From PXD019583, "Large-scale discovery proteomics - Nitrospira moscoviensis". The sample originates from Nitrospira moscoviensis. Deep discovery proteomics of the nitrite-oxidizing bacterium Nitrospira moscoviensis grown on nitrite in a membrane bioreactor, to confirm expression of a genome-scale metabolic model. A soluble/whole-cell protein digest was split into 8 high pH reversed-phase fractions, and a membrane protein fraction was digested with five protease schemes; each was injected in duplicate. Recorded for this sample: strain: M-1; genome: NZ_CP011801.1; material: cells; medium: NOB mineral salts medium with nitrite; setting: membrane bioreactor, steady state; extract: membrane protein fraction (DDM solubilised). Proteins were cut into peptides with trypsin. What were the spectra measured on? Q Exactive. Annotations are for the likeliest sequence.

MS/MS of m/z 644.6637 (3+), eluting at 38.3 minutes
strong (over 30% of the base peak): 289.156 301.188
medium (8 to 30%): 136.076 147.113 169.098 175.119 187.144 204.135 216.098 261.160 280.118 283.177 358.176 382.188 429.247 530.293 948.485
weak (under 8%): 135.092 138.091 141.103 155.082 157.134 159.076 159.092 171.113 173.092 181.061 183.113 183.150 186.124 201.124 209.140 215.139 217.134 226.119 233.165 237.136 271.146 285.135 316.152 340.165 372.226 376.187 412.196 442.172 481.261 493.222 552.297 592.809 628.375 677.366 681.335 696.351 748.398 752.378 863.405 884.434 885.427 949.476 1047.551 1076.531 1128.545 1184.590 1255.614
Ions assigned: {"y1": 147.113, "y2": 204.135, "y3": 301.188, "y4": 372.226, "y5": 429.247, "y6": 530.293, "y7": 677.366, "y8": 748.398, "y10": 948.485, "y11": 1047.551, "y12^2+": 592.809, "b2": 289.156, "b3": 376.187, "b7": 885.427, "b10": 1184.590, "b11": 1255.614, "b13^2+": 752.378, "y2-18": 186.124, "y3-18": 283.177, "b2-18": 271.146, "b3-18": 358.176, "b17-18^2+": 884.434, "a2": 261.160, "int(AP-28)": 141.103, "int(PG)": 155.082, "int(TG)": 159.076, "int(AP)": 169.098, "int(VA)": 171.113, "int(LS-18)": 183.113, "int(LS)": 201.124, "int(HV-28)": 209.140, "int(SQ)": 216.098, "int(QP)": 226.119, "int(HV)": 237.136, "int(FH)": 285.135, "int(PFH)": 382.188, "int(PFHV)": 481.261, "int(PFHVA)": 552.297, "int(PFHVAE)": 681.335}
Possible identities:
1. [+27.9949]-FLSQPFHVAEAFTGAPGK (confidence 90%)
Mods: formylation on the N-terminus
Theoretical neutral mass: 1930.9577 Da
Precursor error: +6.0 ppm
Organism: Nitrospira moscoviensis
Precursor neutral mass: 1930.969 Da
Order taken from the database: F1-L2, Q4-F6, A9-E10